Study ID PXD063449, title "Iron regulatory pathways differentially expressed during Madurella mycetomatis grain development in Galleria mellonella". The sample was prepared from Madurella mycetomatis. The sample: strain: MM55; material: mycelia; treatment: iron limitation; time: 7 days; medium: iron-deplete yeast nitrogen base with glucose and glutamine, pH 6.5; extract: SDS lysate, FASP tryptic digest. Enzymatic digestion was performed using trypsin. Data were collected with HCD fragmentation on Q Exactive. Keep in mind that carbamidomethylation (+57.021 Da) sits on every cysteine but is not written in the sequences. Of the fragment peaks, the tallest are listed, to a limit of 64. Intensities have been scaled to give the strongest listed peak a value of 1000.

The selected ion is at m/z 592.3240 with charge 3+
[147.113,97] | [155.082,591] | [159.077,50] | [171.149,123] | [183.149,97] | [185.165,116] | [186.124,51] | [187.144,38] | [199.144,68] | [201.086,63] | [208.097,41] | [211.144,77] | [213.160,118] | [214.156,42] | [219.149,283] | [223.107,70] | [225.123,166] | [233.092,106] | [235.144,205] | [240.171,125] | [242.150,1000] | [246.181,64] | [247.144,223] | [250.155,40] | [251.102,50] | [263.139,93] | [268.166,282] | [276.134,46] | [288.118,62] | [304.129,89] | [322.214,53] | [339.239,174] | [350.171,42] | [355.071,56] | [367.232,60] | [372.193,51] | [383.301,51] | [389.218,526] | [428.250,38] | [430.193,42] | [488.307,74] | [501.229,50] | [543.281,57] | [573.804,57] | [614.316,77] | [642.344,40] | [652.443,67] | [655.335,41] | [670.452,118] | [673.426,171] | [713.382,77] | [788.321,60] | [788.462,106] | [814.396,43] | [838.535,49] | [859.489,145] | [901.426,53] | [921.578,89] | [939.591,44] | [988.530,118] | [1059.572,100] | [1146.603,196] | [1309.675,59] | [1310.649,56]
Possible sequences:
* GPLVVYSAEADGKELVK, 99%
PTMs: none
Chemical formula: C80H131N19O26
Precursor mass error: -0.6 ppm
Share of listed intensity explained: 34%
Source protein: Large ribosomal subunit protein uL4 C-terminal domain-containing protein (MMYC01_208991, A0A175VVY8)
Position in protein: 208-224
Protein's organism: Madurella mycetomatis
Peaks accounted for: y1 at 147.113; b2 at 155.082; a3 at 240.171; y2 at 246.181; b3-18 at 250.155; b3 at 268.166; internal SAE at 288.118; a4 at 339.239; internal VYS at 350.171; b4 at 367.232; internal GKEL at 428.250; internal DGKE at 430.193; y4 at 488.307; y11^2 at 573.804; y12^2 at 655.335; y6 at 673.426; y8 at 859.489; y9 at 988.530; y10 at 1059.572; y11 at 1146.603; y12 at 1309.675